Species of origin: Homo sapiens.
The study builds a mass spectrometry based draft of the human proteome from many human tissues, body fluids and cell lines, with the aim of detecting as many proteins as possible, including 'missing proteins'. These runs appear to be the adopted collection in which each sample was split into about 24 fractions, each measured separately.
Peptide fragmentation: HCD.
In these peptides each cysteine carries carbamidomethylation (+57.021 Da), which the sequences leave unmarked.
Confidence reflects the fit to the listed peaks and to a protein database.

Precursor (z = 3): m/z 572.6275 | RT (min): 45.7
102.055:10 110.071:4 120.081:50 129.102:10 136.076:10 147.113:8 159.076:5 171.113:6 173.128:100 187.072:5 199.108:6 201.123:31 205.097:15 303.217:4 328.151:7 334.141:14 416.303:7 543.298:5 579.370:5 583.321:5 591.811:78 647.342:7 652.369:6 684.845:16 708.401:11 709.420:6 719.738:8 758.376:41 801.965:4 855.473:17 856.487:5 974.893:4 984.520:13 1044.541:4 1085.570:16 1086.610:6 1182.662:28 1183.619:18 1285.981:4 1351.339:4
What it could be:
- SLFGEPTEFEYLRK (0.99)
Modifications: none | Monoisotopic mass: 1714.8566 Da | Explained intensity: 80% | Backbone bonds with an ion: 11 of 13 | Protein: Golgin subfamily A member 4 (GOLGA4, Q13439) | Residues: 2167-2180 | Order taken from the database: S1-L2, G4-E5
Fragment matches:
147.113 → y1 +K
303.217 → y2 +R
416.303 → y3 +L
579.370 → y4 +Y
708.401 → y5 +E
855.473 → y6 +F
984.520 → y7 +E
1085.570 → y8 +T
591.811 → y9^2 +P
684.845 → y11^2 +GE
758.376 → y12^2 +F
201.123 → b2 +SL
129.102 → y1-H2O
173.128 → a2
159.076 → int GE-CO
171.113 → int PT-CO
187.072 → int GE
199.108 → int PT
205.097 → int FG
328.151 → int EPT
334.141 → int FGE
102.055 → immonium E
120.081 → immonium F
136.076 → immonium Y